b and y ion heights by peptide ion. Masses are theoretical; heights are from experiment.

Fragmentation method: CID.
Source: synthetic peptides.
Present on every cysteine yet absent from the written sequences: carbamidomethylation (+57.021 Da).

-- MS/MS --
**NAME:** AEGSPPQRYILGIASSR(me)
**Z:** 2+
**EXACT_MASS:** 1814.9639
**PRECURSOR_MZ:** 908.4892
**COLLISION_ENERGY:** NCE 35
peak(808.449, 100) y15++; peak(736.423, 21) y13++; peak(993.573, 12) y9; peak(823.406, 10) b8
peak(1212.637, 10) b11; peak(1382.743, 8) b13; peak(1627.844, 8) b16; peak(604.341, 7) y6
peak(717.425, 7) y7; peak(1099.553, 6) b10; peak(434.236, 5) y4; peak(770.910, 5) b15++
peak(830.509, 5) y8; peak(1269.659, 5) b12; peak(1453.780, 5) b14; peak(872.971, 4) y16++
peak(635.333, 3) b12++; peak(345.140, 2) b4; peak(363.199, 2) y3; peak(547.320, 2) y5
peak(575.341, 2) y10++; peak(986.469, 2) b9; peak(1540.812, 2) b15; peak(276.167, 1) y2
peak(442.193, 1) b5; peak(606.822, 1) b11++; peak(639.370, 1) y11++; peak(667.305, 1) b7
peak(687.896, 1) y12++; peak(691.875, 1) b13++; peak(779.939, 1) y14++; peak(814.426, 1) b16++

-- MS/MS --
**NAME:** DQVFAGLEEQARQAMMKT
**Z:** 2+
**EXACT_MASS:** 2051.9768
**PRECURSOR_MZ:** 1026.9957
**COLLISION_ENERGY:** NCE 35
peak(969.482, 100) y17++; peak(967.467, 36) b17++; peak(1674.790, 30) b15; peak(1492.725, 27) y13
peak(1322.619, 26) y11; peak(1805.831, 23) b16; peak(1193.577, 22) y10; peak(772.379, 21) b14++
peak(746.866, 19) y13++; peak(865.438, 19) y7; peak(936.475, 19) y8; peak(1543.750, 18) b14
peak(855.919, 17) y15++; peak(1563.762, 17) y14; peak(782.385, 16) y14++; peak(903.419, 16) b16++
peak(837.899, 14) b15++; peak(905.453, 14) y16++; peak(1064.534, 12) y9; peak(1344.654, 12) b12
peak(1435.703, 10) y12; peak(510.241, 8) y4; peak(860.415, 8) b8; peak(989.457, 8) b9
peak(736.860, 7) b13++; peak(1710.830, 7) y15; peak(343.161, 6) b3; peak(618.288, 6) b6
peak(672.831, 6) b12++; peak(731.372, 6) b7; peak(1188.553, 6) b11; peak(1472.713, 6) b13
peak(379.201, 5) y3; peak(490.230, 5) b4; peak(581.279, 5) y5; peak(561.267, 4) b5
peak(597.292, 3) y10++; peak(661.813, 3) y11++; peak(709.337, 3) y6; peak(532.771, 2) y9++
peak(718.355, 2) y12++; peak(1117.516, 1) b10; peak(1809.899, 1) y16

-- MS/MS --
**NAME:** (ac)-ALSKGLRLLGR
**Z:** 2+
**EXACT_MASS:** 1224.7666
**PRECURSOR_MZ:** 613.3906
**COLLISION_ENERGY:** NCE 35
peak(768.473, 100) b7; peak(1051.662, 74) b10; peak(458.309, 66) y4; peak(556.867, 48) y10++
peak(456.809, 43) y8++; peak(500.325, 36) y9++; peak(227.139, 35) b2; peak(784.515, 34) y7
peak(994.641, 22) b9; peak(392.761, 19) y7++; peak(526.335, 19) b10++; peak(314.171, 18) b3
peak(345.224, 16) y3; peak(499.287, 16) b5; peak(727.494, 15) y6; peak(232.140, 13) y2
peak(441.282, 13) b8++; peak(881.557, 13) b8; peak(384.740, 11) b7++; peak(175.119, 9) y1
peak(497.824, 9) b9++; peak(912.610, 5) y8; peak(999.642, 5) y9; peak(442.266, 2) b4

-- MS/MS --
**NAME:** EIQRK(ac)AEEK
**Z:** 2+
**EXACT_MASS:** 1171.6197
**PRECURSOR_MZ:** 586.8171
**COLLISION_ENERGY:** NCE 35
peak(897.479, 100) b7; peak(1026.521, 57) b8; peak(276.155, 32) y2; peak(522.296, 30) y8++
peak(768.436, 24) b6; peak(465.754, 12) y7++; peak(646.341, 11) y5; peak(802.442, 10) y6
peak(476.235, 9) y4; peak(527.294, 9) b4; peak(930.500, 9) y7; peak(449.243, 8) b7++
peak(513.764, 8) b8++; peak(697.399, 6) b5; peak(405.198, 5) y3; peak(238.621, 3) y4++
peak(243.134, 3) b2; peak(371.193, 3) b3; peak(384.722, 3) b6++; peak(1043.584, 3) y8
peak(401.725, 2) y6++; peak(323.674, 1) y5++

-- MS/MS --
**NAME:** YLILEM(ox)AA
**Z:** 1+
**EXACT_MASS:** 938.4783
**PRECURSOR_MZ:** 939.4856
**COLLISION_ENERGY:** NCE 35
peak(850.438, 100) b7; peak(779.401, 37) b6; peak(550.254, 14) y5; peak(632.365, 12) b5
peak(663.338, 12) y6; peak(390.239, 7) b3; peak(437.170, 5) y4; peak(503.323, 5) b4
peak(308.127, 3) y3

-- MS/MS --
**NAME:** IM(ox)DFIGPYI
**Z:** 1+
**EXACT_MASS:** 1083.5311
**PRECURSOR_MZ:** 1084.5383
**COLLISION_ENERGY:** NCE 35
peak(636.306, 100) b5; peak(953.444, 87) b8; peak(693.328, 60) b6; peak(562.324, 48) y5
peak(523.222, 44) b4; peak(449.239, 34) y4; peak(392.218, 18) y3; peak(824.419, 18) y7
peak(971.454, 16) y8; peak(376.154, 11) b3; peak(709.392, 9) y6; peak(790.380, 3) b7

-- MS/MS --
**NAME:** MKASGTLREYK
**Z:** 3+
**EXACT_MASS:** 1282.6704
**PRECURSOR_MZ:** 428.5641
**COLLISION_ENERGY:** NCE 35
peak(512.775, 100) y9++; peak(576.822, 33) y10++; peak(310.176, 27) y2; peak(487.758, 26) b9++
peak(477.256, 14) y8++; peak(569.290, 10) b10++; peak(260.143, 6) b2; peak(331.180, 3) b3
peak(130.575, 2) b2++; peak(147.113, 2) y1; peak(405.229, 2) y6++; peak(433.740, 2) y7++
peak(418.212, 1) b4; peak(595.320, 1) y4

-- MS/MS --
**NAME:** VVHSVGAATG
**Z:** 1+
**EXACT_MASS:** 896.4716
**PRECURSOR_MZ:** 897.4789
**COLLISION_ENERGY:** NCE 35
peak(721.399, 100) b8; peak(822.447, 85) b9; peak(650.362, 57) b7; peak(699.342, 25) y8
peak(522.303, 15) b5; peak(579.325, 13) b6; peak(423.235, 7) b4; peak(336.203, 5) b3
peak(562.283, 5) y7; peak(475.251, 1) y6

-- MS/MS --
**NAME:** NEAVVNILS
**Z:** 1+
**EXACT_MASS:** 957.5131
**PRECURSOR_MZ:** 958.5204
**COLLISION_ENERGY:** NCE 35
peak(740.394, 100) b7; peak(853.478, 93) b8; peak(627.310, 10) b6; peak(513.267, 8) b5
peak(414.198, 5) b4; peak(545.329, 4) y5; peak(315.130, 2) b3; peak(644.398, 2) y6
peak(715.435, 2) y7

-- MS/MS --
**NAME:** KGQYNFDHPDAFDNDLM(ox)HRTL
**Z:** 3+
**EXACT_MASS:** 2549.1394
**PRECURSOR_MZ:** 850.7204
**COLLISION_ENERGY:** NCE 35
peak(990.443, 100) b8; peak(768.331, 82) b13++; peak(780.859, 71) y13++; peak(786.429, 63) y6
peak(882.866, 60) b15++; peak(601.765, 57) b10++; peak(1211.530, 46) y20++; peak(674.819, 43) y11++
peak(1015.499, 40) y8; peak(1202.522, 32) b10; peak(526.310, 31) y4; peak(508.253, 28) y8++
peak(637.283, 26) b11++; peak(710.818, 25) b12++; peak(825.353, 25) b14++; peak(1118.990, 25) y18++
peak(1012.926, 23) b17++; peak(939.408, 22) b16++; peak(980.436, 22) y16++; peak(1130.526, 20) y9
peak(673.345, 17) y5; peak(1037.458, 15) y17++; peak(1081.455, 15) b18++; peak(389.251, 14) y3
peak(1348.631, 14) y11; peak(853.384, 12) b7; peak(1277.594, 12) y10; peak(1535.655, 12) b13
peak(901.456, 11) y7; peak(495.725, 9) b8++; peak(1087.496, 9) b9; peak(738.357, 8) b6
peak(1560.711, 8) y13; peak(639.301, 6) y10++; peak(393.718, 5) y6++; peak(477.246, 5) b4
peak(565.767, 5) y9++; peak(591.289, 5) b5; peak(732.333, 5) y12++; peak(906.902, 5) y15++
peak(1463.658, 5) y12; peak(296.148, 3) b5++; peak(451.232, 3) y7++; peak(1183.019, 3) y19++
peak(1273.560, 3) b11; peak(544.251, 2) b9++

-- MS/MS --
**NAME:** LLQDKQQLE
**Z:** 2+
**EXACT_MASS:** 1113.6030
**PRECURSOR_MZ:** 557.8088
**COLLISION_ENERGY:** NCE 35
peak(484.282, 100) b8++; peak(501.267, 71) y8++; peak(444.725, 47) y7++; peak(470.261, 40) b4
peak(854.473, 36) b7; peak(888.442, 33) y7; peak(760.384, 26) y6; peak(427.740, 22) b7++
peak(967.557, 16) b8; peak(227.175, 13) b2; peak(261.145, 13) y2; peak(355.234, 11) b3
peak(517.262, 10) y4; peak(726.414, 9) b6; peak(645.357, 7) y5; peak(598.356, 6) b5
peak(299.682, 3) b5++; peak(363.711, 3) b6++; peak(389.203, 3) y3; peak(1001.526, 3) y8
peak(380.695, 2) y6++; peak(323.182, 1) y5++

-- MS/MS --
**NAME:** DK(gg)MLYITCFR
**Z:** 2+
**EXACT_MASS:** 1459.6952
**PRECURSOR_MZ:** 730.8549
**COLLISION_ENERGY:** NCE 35
peak(859.413, 100) y6; peak(583.266, 83) y4; peak(696.350, 63) y5; peak(673.341, 58) y9++
peak(1103.538, 58) y8; peak(972.497, 55) y7; peak(602.297, 53) b4; peak(878.444, 44) b6
peak(765.360, 37) b5; peak(489.213, 33) b3; peak(358.172, 27) b2; peak(482.218, 27) y3
peak(979.492, 14) b7; peak(486.752, 12) y7++; peak(322.187, 6) y2; peak(1139.522, 6) b8
peak(570.265, 5) b8++; peak(1286.591, 5) b9; peak(490.250, 4) b7++; peak(643.799, 3) b9++